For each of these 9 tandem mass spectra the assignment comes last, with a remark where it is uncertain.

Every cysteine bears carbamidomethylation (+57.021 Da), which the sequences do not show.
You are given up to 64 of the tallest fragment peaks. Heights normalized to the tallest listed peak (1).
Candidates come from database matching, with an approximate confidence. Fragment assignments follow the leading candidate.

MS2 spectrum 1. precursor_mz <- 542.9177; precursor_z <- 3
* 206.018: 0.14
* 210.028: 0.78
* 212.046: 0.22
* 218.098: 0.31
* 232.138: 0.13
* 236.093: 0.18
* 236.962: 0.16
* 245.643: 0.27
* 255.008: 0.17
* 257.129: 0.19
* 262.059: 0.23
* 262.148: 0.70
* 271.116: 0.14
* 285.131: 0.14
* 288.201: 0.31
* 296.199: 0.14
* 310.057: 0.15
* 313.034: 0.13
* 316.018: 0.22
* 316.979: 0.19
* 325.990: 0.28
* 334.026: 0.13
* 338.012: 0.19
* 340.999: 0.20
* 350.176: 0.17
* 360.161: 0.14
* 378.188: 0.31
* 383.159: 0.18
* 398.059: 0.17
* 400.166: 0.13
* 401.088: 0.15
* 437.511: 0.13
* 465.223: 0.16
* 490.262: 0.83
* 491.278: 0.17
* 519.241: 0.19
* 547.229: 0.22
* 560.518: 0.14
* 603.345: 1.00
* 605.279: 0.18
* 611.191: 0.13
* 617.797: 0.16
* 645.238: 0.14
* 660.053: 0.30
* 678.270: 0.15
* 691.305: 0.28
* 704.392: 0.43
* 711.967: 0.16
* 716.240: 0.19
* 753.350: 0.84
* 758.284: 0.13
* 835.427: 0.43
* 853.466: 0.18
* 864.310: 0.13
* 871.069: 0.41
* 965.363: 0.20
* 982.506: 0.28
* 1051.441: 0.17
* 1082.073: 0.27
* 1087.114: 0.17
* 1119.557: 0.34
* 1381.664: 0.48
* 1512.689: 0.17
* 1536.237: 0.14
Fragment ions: 218.098 = a2, 262.148 = y2, 490.262 = y4, 547.229 = internal FDHF, 603.345 = y5, 617.797 = y10^2+, 645.238 = b5, 704.392 = y6, 835.427 = y7, 982.506 = y8, 1119.557 = y9, 1381.664 = y11, 1512.689 = y12
Top candidate: NMFDHFMTLLDSR, very high
Bonds covered: 10 of 12
Species: Saccharomyces cerevisiae

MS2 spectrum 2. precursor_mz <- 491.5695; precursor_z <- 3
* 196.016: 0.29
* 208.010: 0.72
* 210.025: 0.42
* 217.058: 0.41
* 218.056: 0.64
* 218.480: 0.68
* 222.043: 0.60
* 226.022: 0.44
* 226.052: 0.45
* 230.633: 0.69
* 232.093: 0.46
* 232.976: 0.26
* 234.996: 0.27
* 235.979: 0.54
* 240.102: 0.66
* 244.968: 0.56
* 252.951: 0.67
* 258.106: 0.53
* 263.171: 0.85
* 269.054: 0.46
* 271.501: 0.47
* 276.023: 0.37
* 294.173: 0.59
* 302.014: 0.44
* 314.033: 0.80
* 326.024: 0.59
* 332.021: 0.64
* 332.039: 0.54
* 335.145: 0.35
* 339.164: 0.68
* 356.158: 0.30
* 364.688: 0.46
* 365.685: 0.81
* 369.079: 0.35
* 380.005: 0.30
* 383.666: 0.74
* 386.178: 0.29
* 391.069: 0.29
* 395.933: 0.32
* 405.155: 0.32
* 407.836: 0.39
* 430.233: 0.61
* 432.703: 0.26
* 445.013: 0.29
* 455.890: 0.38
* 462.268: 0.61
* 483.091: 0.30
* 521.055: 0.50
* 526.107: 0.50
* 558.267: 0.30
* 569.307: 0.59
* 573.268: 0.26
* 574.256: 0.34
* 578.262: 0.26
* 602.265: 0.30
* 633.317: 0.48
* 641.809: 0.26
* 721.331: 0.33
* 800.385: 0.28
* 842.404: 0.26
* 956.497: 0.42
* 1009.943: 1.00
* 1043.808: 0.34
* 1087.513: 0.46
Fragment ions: 240.102 = b2-H2O, 258.106 = b2, 364.688 = y6^2+, 432.703 = b8-H2O^2+, 462.268 = y4, 956.497 = y8
Top candidate: QESATLDHESISR, high
Bonds covered: 4 of 12
Species: Saccharomyces cerevisiae

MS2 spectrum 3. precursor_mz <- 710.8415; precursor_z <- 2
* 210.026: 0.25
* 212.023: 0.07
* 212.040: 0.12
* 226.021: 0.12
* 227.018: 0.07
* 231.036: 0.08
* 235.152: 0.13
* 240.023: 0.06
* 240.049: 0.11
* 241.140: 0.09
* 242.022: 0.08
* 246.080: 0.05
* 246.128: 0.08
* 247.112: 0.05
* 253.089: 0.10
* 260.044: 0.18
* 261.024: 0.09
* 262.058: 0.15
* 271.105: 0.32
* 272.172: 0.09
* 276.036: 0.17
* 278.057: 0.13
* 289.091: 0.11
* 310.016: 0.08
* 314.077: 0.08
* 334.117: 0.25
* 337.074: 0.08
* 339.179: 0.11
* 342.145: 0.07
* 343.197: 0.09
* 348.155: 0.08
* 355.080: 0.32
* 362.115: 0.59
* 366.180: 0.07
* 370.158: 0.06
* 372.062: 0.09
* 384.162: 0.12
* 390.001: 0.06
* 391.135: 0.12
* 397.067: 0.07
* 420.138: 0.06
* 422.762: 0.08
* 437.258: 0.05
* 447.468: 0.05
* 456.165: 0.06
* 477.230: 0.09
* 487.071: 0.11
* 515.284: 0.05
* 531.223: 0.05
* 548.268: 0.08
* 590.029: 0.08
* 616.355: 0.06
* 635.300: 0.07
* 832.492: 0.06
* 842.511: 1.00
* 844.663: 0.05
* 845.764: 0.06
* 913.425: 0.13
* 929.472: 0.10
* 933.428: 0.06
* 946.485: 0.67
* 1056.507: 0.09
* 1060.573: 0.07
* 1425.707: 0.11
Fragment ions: 334.117 = a3, 362.115 = b3, 366.180 = y7-NH3^2+, 477.230 = y4, 548.268 = y5, 635.300 = y6, 946.485 = y9
Top candidate: SNCLPTISANSEK, high
Bonds covered: 5 of 12
Species: Saccharomyces cerevisiae

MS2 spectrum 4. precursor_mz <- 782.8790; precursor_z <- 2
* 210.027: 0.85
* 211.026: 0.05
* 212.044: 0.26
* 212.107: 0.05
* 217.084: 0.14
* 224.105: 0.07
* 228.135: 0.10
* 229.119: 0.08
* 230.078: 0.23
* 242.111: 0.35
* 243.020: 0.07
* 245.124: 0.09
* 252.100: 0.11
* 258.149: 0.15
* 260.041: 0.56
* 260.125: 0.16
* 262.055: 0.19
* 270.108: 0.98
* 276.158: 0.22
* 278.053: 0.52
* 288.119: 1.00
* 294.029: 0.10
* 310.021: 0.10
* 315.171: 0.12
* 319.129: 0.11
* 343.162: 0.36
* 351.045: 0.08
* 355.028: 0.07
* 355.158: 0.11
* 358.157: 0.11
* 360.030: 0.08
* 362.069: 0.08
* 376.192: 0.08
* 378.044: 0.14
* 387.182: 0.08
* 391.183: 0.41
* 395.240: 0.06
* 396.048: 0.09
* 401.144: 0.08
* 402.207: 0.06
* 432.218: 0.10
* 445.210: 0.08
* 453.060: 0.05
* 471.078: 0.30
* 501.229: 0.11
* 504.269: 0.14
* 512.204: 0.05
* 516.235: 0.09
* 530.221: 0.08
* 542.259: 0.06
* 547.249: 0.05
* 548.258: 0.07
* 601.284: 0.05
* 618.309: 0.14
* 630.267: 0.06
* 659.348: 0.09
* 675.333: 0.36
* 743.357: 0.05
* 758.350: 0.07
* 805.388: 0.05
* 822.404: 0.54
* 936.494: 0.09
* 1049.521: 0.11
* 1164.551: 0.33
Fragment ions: 217.084 = b2, 228.135 = internal NL, 229.119 = internal ID, 230.078 = internal DN, 258.149 = y2-H2O, 260.125 = a3, 270.108 = b3-H2O, 276.158 = y2, 288.119 = b3, 343.162 = internal IDN, 391.183 = y3, 504.269 = y4, 516.235 = b5, 601.284 = y5-NH3, 618.309 = y5, 630.267 = b6, 675.333 = y6, 743.357 = b7, 805.388 = y7-NH3, 822.404 = y7, 1049.521 = y9, 1164.551 = y10
Top candidate: [Acetyl]-SSAIDNLFGNIDEK, very high
Bonds covered: 11 of 13
Species: Saccharomyces cerevisiae

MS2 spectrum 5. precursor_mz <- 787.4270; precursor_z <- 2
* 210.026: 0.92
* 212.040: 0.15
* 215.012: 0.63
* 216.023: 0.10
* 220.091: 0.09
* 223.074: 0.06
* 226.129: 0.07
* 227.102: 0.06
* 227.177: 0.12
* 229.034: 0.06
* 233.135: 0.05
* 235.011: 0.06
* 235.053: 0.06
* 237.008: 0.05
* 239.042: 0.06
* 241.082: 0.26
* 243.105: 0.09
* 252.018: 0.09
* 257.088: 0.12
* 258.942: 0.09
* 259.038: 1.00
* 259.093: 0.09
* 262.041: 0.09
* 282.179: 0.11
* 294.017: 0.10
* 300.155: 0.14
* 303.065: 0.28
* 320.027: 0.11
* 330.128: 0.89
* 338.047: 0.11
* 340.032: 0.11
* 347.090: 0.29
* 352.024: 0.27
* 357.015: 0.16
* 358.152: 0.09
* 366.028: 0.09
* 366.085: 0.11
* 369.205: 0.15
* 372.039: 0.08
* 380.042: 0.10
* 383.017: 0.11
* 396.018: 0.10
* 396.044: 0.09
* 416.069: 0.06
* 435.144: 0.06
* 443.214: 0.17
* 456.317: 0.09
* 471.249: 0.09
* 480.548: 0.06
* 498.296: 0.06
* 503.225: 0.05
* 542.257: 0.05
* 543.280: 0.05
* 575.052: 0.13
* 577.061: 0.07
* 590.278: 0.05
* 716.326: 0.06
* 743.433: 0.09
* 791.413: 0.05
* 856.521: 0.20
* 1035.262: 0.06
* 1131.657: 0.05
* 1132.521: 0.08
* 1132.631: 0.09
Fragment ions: 241.082 = b2-H2O, 259.093 = b2, 330.128 = b3, 443.214 = b4, 590.278 = b5, 856.521 = y8, 1131.657 = y10
Top candidate: [Acetyl]-SEAIFQPTDIVLAK, high
Bonds covered: 5 of 13
Species: Saccharomyces cerevisiae

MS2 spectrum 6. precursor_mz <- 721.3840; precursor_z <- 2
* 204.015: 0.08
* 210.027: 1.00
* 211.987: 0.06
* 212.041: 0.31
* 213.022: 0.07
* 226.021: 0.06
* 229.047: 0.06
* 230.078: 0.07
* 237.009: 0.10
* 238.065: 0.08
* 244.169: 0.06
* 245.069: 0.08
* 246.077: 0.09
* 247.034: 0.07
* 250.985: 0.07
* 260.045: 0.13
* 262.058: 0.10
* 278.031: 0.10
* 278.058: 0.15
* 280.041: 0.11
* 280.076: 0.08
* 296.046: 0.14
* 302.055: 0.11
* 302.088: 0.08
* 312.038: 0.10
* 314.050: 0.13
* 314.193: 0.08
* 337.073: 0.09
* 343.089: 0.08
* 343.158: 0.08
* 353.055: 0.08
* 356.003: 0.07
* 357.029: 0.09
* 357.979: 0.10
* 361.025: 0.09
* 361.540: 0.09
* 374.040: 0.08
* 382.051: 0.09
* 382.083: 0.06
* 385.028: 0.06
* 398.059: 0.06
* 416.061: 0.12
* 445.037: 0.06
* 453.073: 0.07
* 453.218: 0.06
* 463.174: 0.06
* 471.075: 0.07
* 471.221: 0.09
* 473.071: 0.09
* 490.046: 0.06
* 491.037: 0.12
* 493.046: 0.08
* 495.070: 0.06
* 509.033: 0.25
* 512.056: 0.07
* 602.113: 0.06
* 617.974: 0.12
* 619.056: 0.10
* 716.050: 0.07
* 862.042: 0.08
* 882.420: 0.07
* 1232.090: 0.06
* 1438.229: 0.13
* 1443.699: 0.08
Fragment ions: 230.078 = b2, 244.169 = y2, 343.158 = b3, 453.218 = b4-H2O, 471.221 = b4
Top candidate: NDLQEQLPFIPK, high
Bonds covered: 4 of 11
Species: Saccharomyces cerevisiae

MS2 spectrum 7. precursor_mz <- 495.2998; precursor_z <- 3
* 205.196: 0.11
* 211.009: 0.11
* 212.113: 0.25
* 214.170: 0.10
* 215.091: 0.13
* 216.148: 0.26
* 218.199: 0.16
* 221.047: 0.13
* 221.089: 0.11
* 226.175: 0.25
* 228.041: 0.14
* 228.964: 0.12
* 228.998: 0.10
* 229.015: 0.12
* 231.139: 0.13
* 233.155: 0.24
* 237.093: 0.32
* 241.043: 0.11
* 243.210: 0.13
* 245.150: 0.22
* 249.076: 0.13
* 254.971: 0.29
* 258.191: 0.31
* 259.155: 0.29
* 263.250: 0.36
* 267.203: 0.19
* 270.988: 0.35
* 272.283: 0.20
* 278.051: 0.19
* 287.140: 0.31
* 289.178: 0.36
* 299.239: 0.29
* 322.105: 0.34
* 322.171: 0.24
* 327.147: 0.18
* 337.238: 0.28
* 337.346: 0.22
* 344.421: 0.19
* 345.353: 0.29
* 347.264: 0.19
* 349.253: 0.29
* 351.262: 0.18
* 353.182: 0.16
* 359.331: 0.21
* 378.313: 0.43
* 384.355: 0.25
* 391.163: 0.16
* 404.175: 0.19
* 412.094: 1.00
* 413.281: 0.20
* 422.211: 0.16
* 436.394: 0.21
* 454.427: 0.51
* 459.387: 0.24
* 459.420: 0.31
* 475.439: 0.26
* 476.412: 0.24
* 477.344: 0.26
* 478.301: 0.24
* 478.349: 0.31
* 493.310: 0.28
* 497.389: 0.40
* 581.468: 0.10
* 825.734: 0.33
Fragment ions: no ion series assigned
Top candidate: not identified

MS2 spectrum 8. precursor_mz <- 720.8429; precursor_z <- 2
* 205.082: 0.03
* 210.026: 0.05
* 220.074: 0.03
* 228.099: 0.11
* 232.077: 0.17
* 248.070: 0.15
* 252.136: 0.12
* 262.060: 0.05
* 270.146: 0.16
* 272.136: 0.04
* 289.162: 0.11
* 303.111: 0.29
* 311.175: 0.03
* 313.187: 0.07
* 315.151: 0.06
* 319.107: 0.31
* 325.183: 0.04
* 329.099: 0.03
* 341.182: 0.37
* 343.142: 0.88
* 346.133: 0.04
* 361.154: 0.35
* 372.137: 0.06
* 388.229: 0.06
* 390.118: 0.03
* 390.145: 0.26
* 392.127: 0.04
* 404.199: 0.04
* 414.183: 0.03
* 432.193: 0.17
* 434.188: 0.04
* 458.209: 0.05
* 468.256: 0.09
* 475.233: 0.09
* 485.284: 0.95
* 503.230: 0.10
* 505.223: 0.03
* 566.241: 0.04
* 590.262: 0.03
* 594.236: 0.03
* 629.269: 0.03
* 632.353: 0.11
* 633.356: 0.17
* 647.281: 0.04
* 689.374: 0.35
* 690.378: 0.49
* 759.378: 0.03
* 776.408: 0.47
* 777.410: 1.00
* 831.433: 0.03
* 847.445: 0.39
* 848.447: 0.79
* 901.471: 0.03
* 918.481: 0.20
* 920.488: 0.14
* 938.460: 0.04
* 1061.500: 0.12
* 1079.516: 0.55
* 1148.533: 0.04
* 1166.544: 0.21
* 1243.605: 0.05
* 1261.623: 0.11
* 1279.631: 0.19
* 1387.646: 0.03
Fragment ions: no ion series assigned
Top candidate: unidentified

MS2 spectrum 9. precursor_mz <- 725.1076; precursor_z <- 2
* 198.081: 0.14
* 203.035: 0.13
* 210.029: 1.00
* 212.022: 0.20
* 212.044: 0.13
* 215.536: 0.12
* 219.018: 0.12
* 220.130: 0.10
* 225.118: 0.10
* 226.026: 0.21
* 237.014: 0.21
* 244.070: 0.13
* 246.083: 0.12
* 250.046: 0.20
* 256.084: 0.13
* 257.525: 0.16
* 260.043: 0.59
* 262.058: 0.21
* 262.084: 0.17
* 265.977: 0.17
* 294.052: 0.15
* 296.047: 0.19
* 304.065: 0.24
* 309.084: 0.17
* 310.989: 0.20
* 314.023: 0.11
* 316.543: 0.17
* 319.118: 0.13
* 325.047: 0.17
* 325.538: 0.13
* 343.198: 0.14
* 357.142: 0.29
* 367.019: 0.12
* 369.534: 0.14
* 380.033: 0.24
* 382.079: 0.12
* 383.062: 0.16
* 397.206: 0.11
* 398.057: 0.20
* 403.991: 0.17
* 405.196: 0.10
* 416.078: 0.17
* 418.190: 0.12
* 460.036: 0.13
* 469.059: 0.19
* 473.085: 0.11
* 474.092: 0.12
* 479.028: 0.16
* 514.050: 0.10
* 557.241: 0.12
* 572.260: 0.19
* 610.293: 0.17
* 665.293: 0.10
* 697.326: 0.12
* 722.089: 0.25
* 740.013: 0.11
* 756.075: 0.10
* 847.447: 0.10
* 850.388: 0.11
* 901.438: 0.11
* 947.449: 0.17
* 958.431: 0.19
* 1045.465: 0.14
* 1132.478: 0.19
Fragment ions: no ion series assigned
Top candidate: unidentified

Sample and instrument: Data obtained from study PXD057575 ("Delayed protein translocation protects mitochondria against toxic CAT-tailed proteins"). The sample comes from Saccharomyces cerevisiae. Peptides were generated by digestion with trypsin. The instrument in this experiment was impact II. Fragment peaks have been charge-reduced to 1+ wherever their charge could be determined.